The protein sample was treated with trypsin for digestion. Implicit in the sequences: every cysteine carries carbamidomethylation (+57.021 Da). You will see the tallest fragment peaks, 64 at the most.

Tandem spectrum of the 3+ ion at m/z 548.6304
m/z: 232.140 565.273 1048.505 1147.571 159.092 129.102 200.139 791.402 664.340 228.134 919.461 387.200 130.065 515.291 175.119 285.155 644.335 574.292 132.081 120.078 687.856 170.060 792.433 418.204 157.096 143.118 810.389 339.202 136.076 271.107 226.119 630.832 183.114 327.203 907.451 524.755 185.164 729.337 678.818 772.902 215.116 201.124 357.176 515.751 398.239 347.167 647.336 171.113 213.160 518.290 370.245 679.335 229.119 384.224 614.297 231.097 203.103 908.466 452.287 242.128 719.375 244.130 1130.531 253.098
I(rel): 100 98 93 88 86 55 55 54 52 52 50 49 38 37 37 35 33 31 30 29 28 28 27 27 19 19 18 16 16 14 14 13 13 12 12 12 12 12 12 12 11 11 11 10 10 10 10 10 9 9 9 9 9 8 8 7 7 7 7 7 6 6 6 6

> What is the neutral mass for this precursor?
1642.869 Da, from (m/z − 1.00728) × 3.

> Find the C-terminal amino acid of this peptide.
R, arginine.

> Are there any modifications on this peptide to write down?
No, there is none to report.

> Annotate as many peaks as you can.
a2 129.102
int(GI-CO) 143.118
b2 157.096
int(GI) 171.113
y1 175.119
int(IV-CO) 185.164
int(IN-CO) 200.139
int(VE-CO) 201.124
int(IV) 213.160
int(IN) 228.134
int(VE) 229.119
int(GIN) 285.155
int(NIV) 327.203
int(VEQ) 357.176
b4 384.224
y3 387.200
int(GINI) 398.239
y4 515.291
y8-H2O(2+) 515.751
y8(2+) 524.755
y9(2+) 574.292
y10(2+) 630.832
y5 644.335
y11-NH3(2+) 679.335
y11(2+) 687.856
y13(2+) 772.902
y6 791.402
y7 919.461
y8 1048.505
y9 1147.571

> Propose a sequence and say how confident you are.
VGINIVEQFEKPDR (secure)
Likely interfering peptide: WTEGDFDKVFADGR, charge 3, m/z 548.25; its peaks: y2 232.140, y3 347.167, y4 418.204, y5 565.273, y6 664.340, y7 792.433